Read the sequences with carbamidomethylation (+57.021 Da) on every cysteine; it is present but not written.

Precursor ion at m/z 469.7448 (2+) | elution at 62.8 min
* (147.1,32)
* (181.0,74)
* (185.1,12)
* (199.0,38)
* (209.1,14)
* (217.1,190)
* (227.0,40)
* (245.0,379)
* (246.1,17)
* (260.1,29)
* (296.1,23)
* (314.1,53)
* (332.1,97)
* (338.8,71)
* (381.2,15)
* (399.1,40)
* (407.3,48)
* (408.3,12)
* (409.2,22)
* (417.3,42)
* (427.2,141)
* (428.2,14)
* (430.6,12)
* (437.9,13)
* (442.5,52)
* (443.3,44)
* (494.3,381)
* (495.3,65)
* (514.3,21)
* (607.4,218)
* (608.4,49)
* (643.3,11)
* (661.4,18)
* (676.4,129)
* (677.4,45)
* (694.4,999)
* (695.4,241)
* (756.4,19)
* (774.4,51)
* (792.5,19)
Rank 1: DESISFIK [99%]
Calculated mass: 937.4757 Da
Precursor mass error: -0.7 ppm
Bond coverage: 6 of 7
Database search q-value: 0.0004
Source protein: Ribose-5-phosphate isomerase (mhp594, Q5ZZW3)
Location: 116-123
Measured neutral mass: 937.475 Da
Annotation: y1 = 147.1; a2 = 217.1; b2-H2O = 227.0; b2 = 245.0; y2 = 260.1; b3-H2O = 314.1; b3 = 332.1; y3 = 407.3; y3 isotope = 408.3; b4-H2O = 427.2; y4 = 494.3; y4 isotope = 495.3; b5-H2O = 514.3; y5 = 607.4; y5 isotope = 608.4; y6-H2O = 676.4; y6 = 694.4; y6 isotope = 695.4; b7-H2O = 774.4

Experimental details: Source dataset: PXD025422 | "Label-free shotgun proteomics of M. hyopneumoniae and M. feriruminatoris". The study covers Mesomycoplasma hyopneumoniae 232 and Mycoplasma feriruminatoris. The proteins were cleaved with trypsin. Mass spectrometer LTQ Orbitrap Velos, fragmentation CID. Fragment masses are of low resolution, good to about 0.5 m/z.